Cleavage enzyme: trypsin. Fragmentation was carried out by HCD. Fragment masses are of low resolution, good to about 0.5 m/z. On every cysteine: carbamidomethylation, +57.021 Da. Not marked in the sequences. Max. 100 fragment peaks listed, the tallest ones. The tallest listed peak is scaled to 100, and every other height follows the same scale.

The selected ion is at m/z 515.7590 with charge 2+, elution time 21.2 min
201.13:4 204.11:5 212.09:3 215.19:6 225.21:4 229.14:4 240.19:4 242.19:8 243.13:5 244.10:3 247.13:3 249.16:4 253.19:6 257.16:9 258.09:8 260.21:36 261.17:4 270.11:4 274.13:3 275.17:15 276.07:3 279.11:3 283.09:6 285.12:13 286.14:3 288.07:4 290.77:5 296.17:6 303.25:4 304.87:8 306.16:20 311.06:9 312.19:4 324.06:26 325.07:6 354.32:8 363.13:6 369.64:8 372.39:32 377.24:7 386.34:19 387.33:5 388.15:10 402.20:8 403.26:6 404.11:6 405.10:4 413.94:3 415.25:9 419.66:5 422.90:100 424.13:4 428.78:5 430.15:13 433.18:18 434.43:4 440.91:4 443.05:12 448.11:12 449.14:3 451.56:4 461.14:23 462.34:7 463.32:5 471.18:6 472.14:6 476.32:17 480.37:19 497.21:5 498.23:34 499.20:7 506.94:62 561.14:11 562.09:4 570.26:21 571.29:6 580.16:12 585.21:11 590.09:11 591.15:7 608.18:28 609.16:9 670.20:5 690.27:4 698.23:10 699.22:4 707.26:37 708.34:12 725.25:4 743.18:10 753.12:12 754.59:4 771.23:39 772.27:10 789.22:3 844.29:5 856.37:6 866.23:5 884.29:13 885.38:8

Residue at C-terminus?
Lysine (K)

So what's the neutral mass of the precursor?
1029.503 Da = 2 × (m/z − 1.00728).

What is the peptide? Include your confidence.
ADHHFYLK
Estimated probability: 99%
Next best: none found

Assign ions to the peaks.
260.21 -> y2 | 570.26 -> y4 | 707.26 -> y5 | 354.32 -> y5 2+ | 844.29 -> y6 | 422.90 -> y6 2+ | 480.37 -> y7 2+ | 324.06 -> b3 | 461.14 -> b4 | 608.18 -> b5 | 771.23 -> b6 | 884.29 -> b7 | 242.19 -> y2-H2O | 690.27 -> y5-NH3 | 590.09 -> b5-H2O | 580.16 -> a5 | 506.94 -> p-H2O 2+ | 462.34 -> b4 isotope | 571.29 -> y4 isotope | 609.16 -> b5 isotope | 708.34 -> y5 isotope | 772.27 -> b6 isotope | 885.38 -> b7 isotope

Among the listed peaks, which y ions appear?
y2, y4, y5, y6 and y7.

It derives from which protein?
Uncharacterized protein YmaD (ymaD, O31790), residues 2 to 9.

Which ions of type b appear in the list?
b3, b4, b5, b6 and b7.

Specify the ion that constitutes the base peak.
m/z 422.90 = y6 2+; the last 6 residues (HHFYLK), charge 2+.